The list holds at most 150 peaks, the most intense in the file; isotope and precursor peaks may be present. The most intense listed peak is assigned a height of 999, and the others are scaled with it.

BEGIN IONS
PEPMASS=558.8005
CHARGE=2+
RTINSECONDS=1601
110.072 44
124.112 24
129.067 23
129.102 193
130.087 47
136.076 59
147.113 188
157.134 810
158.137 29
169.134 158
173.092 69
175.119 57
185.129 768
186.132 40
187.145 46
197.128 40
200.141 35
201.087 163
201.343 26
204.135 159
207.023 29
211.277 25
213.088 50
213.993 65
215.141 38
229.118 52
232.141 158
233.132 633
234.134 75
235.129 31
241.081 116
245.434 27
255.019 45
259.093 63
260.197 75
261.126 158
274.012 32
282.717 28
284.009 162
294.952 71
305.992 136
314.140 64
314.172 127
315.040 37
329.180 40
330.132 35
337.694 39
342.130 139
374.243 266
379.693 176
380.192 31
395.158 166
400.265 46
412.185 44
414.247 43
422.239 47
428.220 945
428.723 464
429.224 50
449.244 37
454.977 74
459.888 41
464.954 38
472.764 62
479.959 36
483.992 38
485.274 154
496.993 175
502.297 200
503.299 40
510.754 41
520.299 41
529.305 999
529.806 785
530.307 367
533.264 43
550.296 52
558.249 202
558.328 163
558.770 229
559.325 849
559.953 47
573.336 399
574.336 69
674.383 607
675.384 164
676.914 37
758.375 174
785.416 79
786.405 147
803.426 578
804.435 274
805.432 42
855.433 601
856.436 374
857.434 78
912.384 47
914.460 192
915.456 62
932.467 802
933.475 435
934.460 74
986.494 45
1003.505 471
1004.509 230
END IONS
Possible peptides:
  LAEETAQNLK (0.99)
Molecular formula: C47H81N13O18 | Precursor error: +3.8 ppm | Explained intensity: 43% | Bond coverage: 9 of 9 | Source protein: Exocyst complex component 8 (EXOC8, Q8IYI6) | Position in protein: 51-60 | Neutral mass: 1115.586 Da
What each peak is:
157.13 a2
932.47 y8
185.13 b2
674.38 y6
803.43 y7
1003.51 y9
933.48 y8 iso1
573.34 y5
804.44 y7 iso1
374.24 y3
1004.51 y9 iso1
502.30 y4
129.10 y1-H2O
914.46 y8-H2O
147.11 y1
675.38 y6 iso1
201.09 internal AE
485.27 y4-NH3
786.41 y7-NH3
314.17 b3
241.08 internal EE-H2O
785.42 y7-H2O
260.20 y2
574.34 y5 iso1
173.09 internal TA
259.09 internal EE
915.46 y8-H2O iso1
130.09 y1-NH3
805.43 y7 iso2
186.13 b2 iso1
329.18 y6-NH3^2
503.30 y4 iso1
337.69 y6^2
330.13 internal AEE
158.14 a2 iso1

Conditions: The sample comes from Homo sapiens. The peptide ions were fragmented by HCD.